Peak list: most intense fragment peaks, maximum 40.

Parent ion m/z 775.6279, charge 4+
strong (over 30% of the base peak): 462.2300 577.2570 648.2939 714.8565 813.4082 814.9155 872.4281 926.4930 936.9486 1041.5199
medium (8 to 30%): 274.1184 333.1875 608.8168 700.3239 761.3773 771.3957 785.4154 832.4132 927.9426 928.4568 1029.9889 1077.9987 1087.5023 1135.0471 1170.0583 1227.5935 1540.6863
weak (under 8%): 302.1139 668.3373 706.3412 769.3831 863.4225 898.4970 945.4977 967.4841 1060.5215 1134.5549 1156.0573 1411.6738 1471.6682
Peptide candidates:
1. [+27.9949]-GELRDTILDWEDSLPDRDLALADEASR (possible)
2. GELRDT[+27.9949]ILDWEDSLPDRDLALADEASR (unlikely)
The fragments leave the site open.
Precursor neutral mass: 3098.482 Da
Fragment ions (top candidate): 274.12: internal-DW-CO, 302.11: internal-DW, 333.19: y3, 462.23: y4, 577.26: y5, 608.82: y11++, 648.29: y6, 668.34: internal-PDRDLA, 700.32: b6, 706.34: y13-NH3++, 714.86: y13++, 761.38: y7, 771.40: y14++, 785.42: a7, 813.41: b7, 814.92: y15++, 832.41: y8, 863.42: y16-H2O++, 872.43: y16++, 898.50: a8, 926.49: b8, 927.94: y17-H2O++, 936.95: y17++, 945.50: y9, 1029.99: y18++, 1041.52: b9, 1060.52: y10, 1078.00: b18++, 1087.50: y19++, 1135.05: y20-H2O++, 1170.06: b20++, 1227.59: b10, 1411.67: y13-NH3, 1471.67: b12, 1540.69: b13-H2O

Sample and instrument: The sample material stems from Homo sapiens. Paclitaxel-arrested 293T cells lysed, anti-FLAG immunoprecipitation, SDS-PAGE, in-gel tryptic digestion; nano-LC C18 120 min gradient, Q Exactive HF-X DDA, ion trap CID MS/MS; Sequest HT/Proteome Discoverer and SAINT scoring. The sample: strain: HEK293T; material: cells; treatment: paclitaxel (mitotic arrest); time: mitosis; medium: DMEM with 10% fetal bovine serum; extract: anti-FLAG immunoprecipitation, in-gel digest. The proteins underwent trypsin digestion. Tandem mass spectra were obtained by HCD.